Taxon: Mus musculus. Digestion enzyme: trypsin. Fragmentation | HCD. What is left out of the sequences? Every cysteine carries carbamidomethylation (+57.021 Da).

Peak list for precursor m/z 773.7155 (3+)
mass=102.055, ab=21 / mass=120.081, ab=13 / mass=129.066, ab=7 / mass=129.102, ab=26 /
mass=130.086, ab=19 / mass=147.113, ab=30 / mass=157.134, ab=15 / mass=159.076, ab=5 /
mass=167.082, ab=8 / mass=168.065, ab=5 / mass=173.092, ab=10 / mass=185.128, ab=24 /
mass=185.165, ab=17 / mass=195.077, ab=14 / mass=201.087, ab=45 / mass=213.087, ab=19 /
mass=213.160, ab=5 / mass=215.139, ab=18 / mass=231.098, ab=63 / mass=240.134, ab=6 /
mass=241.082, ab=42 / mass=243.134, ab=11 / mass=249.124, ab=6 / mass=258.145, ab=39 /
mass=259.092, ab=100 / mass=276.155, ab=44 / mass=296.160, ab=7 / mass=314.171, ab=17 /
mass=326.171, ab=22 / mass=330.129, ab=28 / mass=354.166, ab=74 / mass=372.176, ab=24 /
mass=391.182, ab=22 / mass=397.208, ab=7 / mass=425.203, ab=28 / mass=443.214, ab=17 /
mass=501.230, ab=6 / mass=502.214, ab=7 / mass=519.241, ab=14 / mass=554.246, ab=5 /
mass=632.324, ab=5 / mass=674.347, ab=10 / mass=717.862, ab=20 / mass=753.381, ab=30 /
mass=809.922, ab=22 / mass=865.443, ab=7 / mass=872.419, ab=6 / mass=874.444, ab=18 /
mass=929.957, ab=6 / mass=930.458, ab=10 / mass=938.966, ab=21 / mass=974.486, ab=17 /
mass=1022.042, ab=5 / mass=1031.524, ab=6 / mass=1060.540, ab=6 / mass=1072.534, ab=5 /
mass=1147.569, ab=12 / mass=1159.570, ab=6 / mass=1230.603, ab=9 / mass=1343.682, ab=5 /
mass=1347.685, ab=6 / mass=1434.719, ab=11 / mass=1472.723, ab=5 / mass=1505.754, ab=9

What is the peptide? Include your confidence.
1) EELAEELASSLSGRNTLQDEK, 99%

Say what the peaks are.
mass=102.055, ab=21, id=a_1 / mass=120.081, ab=13, id=none / mass=129.066, ab=7, id=none / mass=129.102, ab=26, id=y_1-H2O /
mass=130.086, ab=19, id=y_1-NH3 / mass=147.113, ab=30, id=y_1 / mass=157.134, ab=15, id=LA-CO internal / mass=159.076, ab=5, id=AS internal /
mass=167.082, ab=8, id=none / mass=168.065, ab=5, id=none / mass=173.092, ab=10, id=AE-CO internal / mass=185.128, ab=24, id=LA internal /
mass=185.165, ab=17, id=none / mass=195.077, ab=14, id=none / mass=201.087, ab=45, id=AE internal / mass=213.087, ab=19, id=none /
mass=213.160, ab=5, id=none / mass=215.139, ab=18, id=TL internal / mass=231.098, ab=63, id=a_2 / mass=240.134, ab=6, id=none /
mass=241.082, ab=42, id=b_2-H2O / mass=243.134, ab=11, id=EL internal / mass=249.124, ab=6, id=none / mass=258.145, ab=39, id=y_2-H2O /
mass=259.092, ab=100, id=b_2 / mass=276.155, ab=44, id=y_2 / mass=296.160, ab=7, id=ELA-H2O internal / mass=314.171, ab=17, id=ELA internal /
mass=326.171, ab=22, id=none / mass=330.129, ab=28, id=AEE internal / mass=354.166, ab=74, id=b_3-H2O / mass=372.176, ab=24, id=b_3 /
mass=391.182, ab=22, id=y_3 / mass=397.208, ab=7, id=none / mass=425.203, ab=28, id=b_4-H2O / mass=443.214, ab=17, id=b_4 /
mass=501.230, ab=6, id=y_4-H2O / mass=502.214, ab=7, id=y_4-NH3 / mass=519.241, ab=14, id=y_4 / mass=554.246, ab=5, id=b_5-H2O /
mass=632.324, ab=5, id=y_5 / mass=674.347, ab=10, id=y_12++ / mass=717.862, ab=20, id=y_13++ / mass=753.381, ab=30, id=y_14++ /
mass=809.922, ab=22, id=y_15++ / mass=865.443, ab=7, id=y_16-H2O++ / mass=872.419, ab=6, id=none / mass=874.444, ab=18, id=y_16++ /
mass=929.957, ab=6, id=y_17-H2O++ / mass=930.458, ab=10, id=y_17-NH3++ / mass=938.966, ab=21, id=y_17++ / mass=974.486, ab=17, id=y_18++ /
mass=1022.042, ab=5, id=none / mass=1031.524, ab=6, id=none / mass=1060.540, ab=6, id=y_9 / mass=1072.534, ab=5, id=none /
mass=1147.569, ab=12, id=y_10 / mass=1159.570, ab=6, id=none / mass=1230.603, ab=9, id=none / mass=1343.682, ab=5, id=none /
mass=1347.685, ab=6, id=y_12 / mass=1434.719, ab=11, id=y_13 / mass=1472.723, ab=5, id=b_14 / mass=1505.754, ab=9, id=y_14

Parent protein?
Myosin-11 (Myh11, O08638), residues 1711 to 1731.

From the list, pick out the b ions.
b2, b3, b4 and b14.

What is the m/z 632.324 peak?
At m/z 632.324: y_5, corresponding to the last 5 residues (LQDEK), charge 1+.

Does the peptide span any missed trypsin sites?
The count is 1, after R14.